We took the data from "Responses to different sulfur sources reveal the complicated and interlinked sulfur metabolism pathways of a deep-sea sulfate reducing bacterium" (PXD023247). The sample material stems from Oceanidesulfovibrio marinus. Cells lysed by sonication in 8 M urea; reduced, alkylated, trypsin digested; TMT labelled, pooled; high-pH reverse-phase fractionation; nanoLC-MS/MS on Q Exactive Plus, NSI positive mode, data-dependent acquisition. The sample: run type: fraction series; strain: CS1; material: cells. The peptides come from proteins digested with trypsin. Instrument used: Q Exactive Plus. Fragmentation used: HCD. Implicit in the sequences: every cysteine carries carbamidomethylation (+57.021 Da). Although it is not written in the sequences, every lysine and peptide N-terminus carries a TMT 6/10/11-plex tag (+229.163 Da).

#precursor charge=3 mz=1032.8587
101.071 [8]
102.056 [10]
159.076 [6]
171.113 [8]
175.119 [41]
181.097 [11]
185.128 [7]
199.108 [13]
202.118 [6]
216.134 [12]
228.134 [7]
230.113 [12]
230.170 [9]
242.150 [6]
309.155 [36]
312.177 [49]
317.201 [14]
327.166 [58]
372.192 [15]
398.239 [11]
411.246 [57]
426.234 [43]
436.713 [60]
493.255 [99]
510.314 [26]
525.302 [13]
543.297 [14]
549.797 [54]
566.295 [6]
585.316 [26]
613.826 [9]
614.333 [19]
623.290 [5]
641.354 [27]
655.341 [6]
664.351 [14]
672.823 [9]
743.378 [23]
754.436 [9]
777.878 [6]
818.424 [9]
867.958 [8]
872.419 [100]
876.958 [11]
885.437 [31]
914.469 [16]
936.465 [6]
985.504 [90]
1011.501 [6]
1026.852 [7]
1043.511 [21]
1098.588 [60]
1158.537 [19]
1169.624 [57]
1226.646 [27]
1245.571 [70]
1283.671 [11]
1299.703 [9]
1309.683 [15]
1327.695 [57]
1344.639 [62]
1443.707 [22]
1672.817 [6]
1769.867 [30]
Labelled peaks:
| m/z | ion |
|---|---|
| 175.12 | y1 +R |
| 312.18 | y2 +H |
| 411.25 | y3 +V |
| 510.31 | y4 +V |
| 641.35 | y5 +M |
| 754.44 | y6 +L |
| 914.47 | y7 +C |
| 1043.51 | y8 +E |
| 1158.54 | y9 +D |
| 1245.57 | y10 +S |
| 623.29 | y10(2+) |
| 1344.64 | y11 +V |
| 672.82 | y11(2+) |
| 1443.71 | y12 +V |
| 1672.82 | y14 +TQ |
| 1769.87 | y15 +P |
| 885.44 | y15(2+) |
| 317.20 | b1 +S |
| 543.30 | b3 +PE |
| 614.33 | b4 +A |
| 743.38 | b5 +E |
| 872.42 | b6 +E |
| 985.50 | b7 +L |
| 1098.59 | b8 +L |
| 1169.62 | b9 +A |
| 1226.65 | b10 +G |
| 1327.70 | b11 +T |
| 777.88 | y13-NH3(2+) |
| 1309.68 | b11-H2O |
| 1299.70 | a11 |
| 1026.85 | p-H2O(3+) |
| 159.08 | internal-GT |
| 171.11 | internal-TP-CO |
| 181.10 | internal-TP-H2O |
| 185.13 | internal-LA |
| 199.11 | internal-TP |
| 202.12 | internal-TQ-CO |
| 228.13 | internal-QV |
| 230.11 | internal-TQ |
| 242.15 | internal-LAG |
| 309.16 | internal-PTQ-H2O |
| 327.17 | internal-PTQ |
| 426.23 | internal-PTQV |
| 525.30 | internal-PTQVV |
| 101.07 | imm(Q) |
| 102.06 | imm(E) |
| 230.17 | tag ion |
Top candidate: SPEAEELLAGTPTQVVSDECLMVVHR
Confidence in the match: 99%
Next best: none found
Elemental formula: C129[13C]4H219N34[15N]O45S2; Calculated monoisotopic mass: 3095.5470 Da; Mass error: +2.3 ppm; Cleavages seen: 23 of 25; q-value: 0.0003; Residues whose order the peaks leave open: P2-E3, T13-Q14